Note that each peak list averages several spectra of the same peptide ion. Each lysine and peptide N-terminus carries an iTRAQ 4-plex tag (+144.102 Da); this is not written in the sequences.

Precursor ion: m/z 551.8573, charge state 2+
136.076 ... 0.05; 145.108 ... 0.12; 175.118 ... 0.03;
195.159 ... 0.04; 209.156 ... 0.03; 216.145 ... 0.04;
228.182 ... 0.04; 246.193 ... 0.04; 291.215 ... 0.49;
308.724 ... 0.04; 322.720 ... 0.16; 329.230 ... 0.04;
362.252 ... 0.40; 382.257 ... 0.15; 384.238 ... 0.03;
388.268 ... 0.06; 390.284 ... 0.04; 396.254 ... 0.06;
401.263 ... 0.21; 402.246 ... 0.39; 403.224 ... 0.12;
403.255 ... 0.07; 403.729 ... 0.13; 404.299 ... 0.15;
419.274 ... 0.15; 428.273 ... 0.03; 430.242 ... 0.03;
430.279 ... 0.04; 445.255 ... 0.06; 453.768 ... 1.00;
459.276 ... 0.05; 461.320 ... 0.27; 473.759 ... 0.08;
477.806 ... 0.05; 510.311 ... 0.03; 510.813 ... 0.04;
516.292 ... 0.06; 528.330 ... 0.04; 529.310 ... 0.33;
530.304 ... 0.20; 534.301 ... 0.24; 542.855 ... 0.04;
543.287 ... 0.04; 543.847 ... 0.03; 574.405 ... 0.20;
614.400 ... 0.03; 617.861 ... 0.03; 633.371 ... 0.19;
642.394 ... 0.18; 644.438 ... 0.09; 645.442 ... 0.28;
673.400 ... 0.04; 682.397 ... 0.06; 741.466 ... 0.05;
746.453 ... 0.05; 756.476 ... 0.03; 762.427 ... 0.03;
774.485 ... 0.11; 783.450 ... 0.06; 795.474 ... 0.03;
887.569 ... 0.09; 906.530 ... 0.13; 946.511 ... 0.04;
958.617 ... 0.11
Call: ALEALVAK 99%
Calculated monoisotopic mass: 1101.7001 Da
Explained intensity: 36%
Backbone bonds with an ion: 7 of 7
Stretches of unproven order: none
Peak labels:
291.215: y1
362.252: y2
529.310: b4
645.442: y5
461.320: y3
574.405: y4
642.394: b5
145.108: cleaved tag
774.485: y6
887.569: y7
741.466: b6
329.230: b2
542.855: precursor-H2O++
216.145: b1
430.279: a3
756.476: y6-H2O
614.400: a5

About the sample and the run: Organism: Plasmodium falciparum. Precursors were fragmented using HCD.